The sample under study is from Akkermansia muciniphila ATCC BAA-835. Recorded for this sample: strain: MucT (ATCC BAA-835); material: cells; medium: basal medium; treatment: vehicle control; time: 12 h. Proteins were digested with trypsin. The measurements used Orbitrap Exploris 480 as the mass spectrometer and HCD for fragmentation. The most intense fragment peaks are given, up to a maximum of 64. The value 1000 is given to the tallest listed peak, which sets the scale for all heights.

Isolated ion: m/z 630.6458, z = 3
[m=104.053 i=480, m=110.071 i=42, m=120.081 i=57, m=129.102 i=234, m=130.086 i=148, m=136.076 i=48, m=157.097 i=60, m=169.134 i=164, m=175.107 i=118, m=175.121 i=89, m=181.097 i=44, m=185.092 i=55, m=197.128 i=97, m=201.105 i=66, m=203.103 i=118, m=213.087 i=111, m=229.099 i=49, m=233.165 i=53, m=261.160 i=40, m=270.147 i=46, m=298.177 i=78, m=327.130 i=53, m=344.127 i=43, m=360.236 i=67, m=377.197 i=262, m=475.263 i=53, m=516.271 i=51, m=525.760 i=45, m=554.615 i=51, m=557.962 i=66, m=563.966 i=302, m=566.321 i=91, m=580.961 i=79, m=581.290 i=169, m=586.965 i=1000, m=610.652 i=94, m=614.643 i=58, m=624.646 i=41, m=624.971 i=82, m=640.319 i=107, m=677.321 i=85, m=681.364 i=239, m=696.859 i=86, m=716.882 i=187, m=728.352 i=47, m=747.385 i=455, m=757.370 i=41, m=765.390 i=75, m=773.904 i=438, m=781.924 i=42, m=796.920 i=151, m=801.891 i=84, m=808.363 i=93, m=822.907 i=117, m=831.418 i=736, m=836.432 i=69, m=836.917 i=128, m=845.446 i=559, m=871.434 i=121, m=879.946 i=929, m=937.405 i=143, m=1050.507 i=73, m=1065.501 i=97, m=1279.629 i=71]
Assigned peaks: 175.12 (y1 +R) | 377.20 (y3 +AM) | 566.32 (y9 2+) | 681.36 (y11 2+ +TE) | 716.88 (y12 2+ +A) | 773.90 (y13 2+ +N) | 516.27 (y13 3+) | 831.42 (y14 2+ +D) | 554.62 (y14 3+) | 879.95 (y15 2+ +P) | 586.97 (y15 3+) | 229.10 (b2 +MP) | 344.13 (b3 +D) | 757.37 (b13 2+) | 765.39 (y13-NH3 2+) | 822.91 (y14-NH3 2+) | 871.43 (y15-NH3 2+) | 201.11 (a2) | 624.65 (precursor-H2O 3+) | 624.97 (precursor-NH3 3+) | 185.09 (internal PD-CO) | 213.09 (internal PD) | 327.13 (internal PDN) | 104.05 (imm(M))
Sequence: MPDNATEKIRELDAMR [0.99]
Modifications: none | Molecular formula: C77H132N24O27S2 | Calculated monoisotopic mass: 1888.9135 Da | Mass error: +1.1 ppm | Matched intensity: 54% | Protein's organism: Akkermansia muciniphila | Precursor neutral mass: 1888.916 Da | Residues whose order the peaks leave open: T6-E7, K8-D13, A14-M15
Further peaks fit a co-eluting peptide: TTPVTITLKEMSDDGKR/3 at m/z 631.33, with 203.10 (b2) | 360.24 (y3) | 475.26 (y4) | 677.32 (y6) | 808.36 (y7) | 937.41 (y8) | 1065.50 (y9) | 1279.63 (y11)